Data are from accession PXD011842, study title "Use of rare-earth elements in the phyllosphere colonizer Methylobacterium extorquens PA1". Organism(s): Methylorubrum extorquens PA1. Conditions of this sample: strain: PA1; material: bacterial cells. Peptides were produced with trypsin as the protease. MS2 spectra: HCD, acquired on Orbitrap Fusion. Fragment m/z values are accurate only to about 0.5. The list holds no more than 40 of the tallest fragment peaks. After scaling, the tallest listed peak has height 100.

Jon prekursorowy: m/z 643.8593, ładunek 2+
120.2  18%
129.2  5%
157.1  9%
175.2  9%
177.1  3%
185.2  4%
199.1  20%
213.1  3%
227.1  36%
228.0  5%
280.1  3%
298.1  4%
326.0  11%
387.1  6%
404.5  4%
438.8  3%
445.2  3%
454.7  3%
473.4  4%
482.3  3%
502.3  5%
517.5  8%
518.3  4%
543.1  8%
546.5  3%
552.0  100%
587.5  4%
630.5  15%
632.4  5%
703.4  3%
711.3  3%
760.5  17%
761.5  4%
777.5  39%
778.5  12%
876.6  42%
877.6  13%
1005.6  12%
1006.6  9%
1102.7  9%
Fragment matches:
- y1 +R, 175.2
- y4 +DVI, 502.3
- y5 +Q, 630.5
- y6 +F, 777.5
- y7 +V, 876.6
- y7++, 438.8
- y8 +E, 1005.6
- y9 +P, 1102.7
- y9++, 552.0
- y10++ +A, 587.5
- b2 +LA, 185.2
- y6-NH3, 760.5
- a5, 482.3
- a2 or y1-H2O, 157.1
- F immonium, 120.2
- y6-NH3 isotope, 761.5
- y6 isotope, 778.5
- y7 isotope, 877.6
- y8 isotope, 1006.6
Best match: LAPEVFQDVIR, secure
Precursor error: +0.8 ppm
Protein: Arginine--tRNA ligase (argS, A9W7L3)
Observed mass: 1285.704 Da
Order not fixed by the main ion series: D8-I10